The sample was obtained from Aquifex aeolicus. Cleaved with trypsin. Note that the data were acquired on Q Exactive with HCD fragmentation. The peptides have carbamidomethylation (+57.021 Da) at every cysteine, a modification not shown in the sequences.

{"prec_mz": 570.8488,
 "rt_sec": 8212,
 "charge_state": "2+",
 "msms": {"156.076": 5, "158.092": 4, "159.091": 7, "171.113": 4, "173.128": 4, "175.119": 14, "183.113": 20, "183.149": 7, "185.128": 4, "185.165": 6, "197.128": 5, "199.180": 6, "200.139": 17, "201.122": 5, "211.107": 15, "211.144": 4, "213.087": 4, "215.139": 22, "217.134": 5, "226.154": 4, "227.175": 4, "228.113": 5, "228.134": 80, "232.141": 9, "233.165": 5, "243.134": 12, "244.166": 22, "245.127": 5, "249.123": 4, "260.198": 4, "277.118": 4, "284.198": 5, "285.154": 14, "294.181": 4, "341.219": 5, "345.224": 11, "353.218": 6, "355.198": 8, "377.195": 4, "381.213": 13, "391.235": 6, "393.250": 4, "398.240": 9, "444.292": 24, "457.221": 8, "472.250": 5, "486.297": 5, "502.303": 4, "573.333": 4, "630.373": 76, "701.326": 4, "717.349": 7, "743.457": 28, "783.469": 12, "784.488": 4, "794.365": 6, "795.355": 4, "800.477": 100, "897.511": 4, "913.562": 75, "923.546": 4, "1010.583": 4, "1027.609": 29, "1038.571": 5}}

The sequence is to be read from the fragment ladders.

The precursor ion at m/z 570.8488 carries charge 2+, so its neutral mass is 1139.683 Da.

The y-ion series, read from the C-terminus, with a start of 19.018 (water plus a proton):
y1 175.119: +156.101 = R
y2 232.141: +57.022 = G
y3 345.224: +113.083 = L/I
y4 444.292: +99.068 = V
y5 630.373: +186.081 = W
y6 743.457: +113.084 = L/I
y7 800.477: +57.020 = G
y8 913.562: +113.085 = L/I
y9 1027.609: +114.047 = N
Last y ion to MH+: 113.08 = L/I

Reading from the N-terminal end, the b series starts at a proton (1.007):
b2 228.134: +227.127 = maybe A + R, or L/I + N, or Q + V; order not shown
b3 341.219: +113.085 = L/I
b4 398.240: +57.021 = G

The matched sequence, INLGLWVLGR, has a theoretical mass of 1139.682 Da. Telling L from I takes more than these masses.

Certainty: almost certain, 99%
Explained peaks: 800.477 [y7+] | 228.134 [b2+] | 630.373 [y5+] | 913.562 [y8+] | 1027.609 [y9+] | 743.457 [y6+] | 444.292 [y4+] | 200.139 [a2+] | 211.107 [b2-NH3+] | 175.119 [y1+] | 285.154 [internal NLG] | 381.213 [b4-NH3+] | 345.224 [y3+] | 398.240 [b4+] | 232.141 [y2+] | 159.091 [Imm-W] | 341.219 [b3+] | 284.198 [internal LGL] | 171.113 [internal LG] | 1010.583 [y9-NH3+] | 158.092 [y1-NH3+]